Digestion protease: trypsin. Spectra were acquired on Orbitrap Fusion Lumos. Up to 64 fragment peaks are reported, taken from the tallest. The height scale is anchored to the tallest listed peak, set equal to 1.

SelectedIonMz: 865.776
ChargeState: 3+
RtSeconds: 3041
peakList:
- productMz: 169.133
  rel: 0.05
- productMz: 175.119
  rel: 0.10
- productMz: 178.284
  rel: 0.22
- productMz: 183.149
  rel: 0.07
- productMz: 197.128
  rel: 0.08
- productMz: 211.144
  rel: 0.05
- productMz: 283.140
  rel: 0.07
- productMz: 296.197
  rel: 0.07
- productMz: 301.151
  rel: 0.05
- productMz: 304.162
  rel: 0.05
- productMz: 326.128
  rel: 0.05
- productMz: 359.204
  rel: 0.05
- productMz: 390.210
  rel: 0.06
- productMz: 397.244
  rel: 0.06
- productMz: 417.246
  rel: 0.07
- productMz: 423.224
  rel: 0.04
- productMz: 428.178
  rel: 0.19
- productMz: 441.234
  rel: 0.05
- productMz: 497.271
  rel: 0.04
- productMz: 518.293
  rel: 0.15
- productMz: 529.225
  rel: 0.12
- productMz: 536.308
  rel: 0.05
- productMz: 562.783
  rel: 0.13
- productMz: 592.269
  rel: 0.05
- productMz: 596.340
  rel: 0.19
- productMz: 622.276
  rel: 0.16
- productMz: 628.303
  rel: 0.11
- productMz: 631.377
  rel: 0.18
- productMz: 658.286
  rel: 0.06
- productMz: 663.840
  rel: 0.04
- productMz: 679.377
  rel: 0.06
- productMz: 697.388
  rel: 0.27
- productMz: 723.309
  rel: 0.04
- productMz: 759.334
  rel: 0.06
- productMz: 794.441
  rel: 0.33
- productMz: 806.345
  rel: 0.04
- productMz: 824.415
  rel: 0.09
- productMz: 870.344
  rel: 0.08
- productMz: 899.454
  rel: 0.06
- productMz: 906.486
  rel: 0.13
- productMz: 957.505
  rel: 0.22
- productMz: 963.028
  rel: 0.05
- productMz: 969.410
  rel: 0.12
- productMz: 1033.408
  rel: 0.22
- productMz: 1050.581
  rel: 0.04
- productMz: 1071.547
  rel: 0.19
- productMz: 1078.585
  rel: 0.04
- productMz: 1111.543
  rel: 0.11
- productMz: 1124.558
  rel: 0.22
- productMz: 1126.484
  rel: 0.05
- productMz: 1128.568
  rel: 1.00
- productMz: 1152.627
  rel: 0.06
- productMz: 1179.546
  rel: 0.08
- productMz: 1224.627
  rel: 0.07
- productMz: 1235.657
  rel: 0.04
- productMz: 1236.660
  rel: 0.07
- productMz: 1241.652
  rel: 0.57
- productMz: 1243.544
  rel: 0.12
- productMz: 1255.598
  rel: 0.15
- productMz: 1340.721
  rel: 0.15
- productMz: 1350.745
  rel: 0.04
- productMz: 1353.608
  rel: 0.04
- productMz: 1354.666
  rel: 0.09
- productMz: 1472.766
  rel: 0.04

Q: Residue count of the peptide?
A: Residues: 23.

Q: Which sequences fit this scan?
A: DGKPVVTPSQDMVLGNYYLTLER
Confidence: 0.99
Other contenders: -

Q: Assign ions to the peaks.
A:
169.133 internal-PV-28
175.119 y1
197.128 internal-PV
283.140 b3-18
296.197 internal-PVV
301.151 b3
304.162 y2
397.244 internal-PVVT
417.246 y3
428.178 internal-PSQD
497.271 b5
518.293 y4
562.783 b11^2
596.340 b6
628.303 b12^2
631.377 y5
658.286 internal-PSQDMV
679.377 b7-18
697.388 b7
794.441 b8
957.505 y7
1071.547 y8
1111.543 y9-17
1124.558 b11
1128.568 y9
1224.627 y10-17
1241.652 y10
1255.598 b12
1340.721 y11
1354.666 b13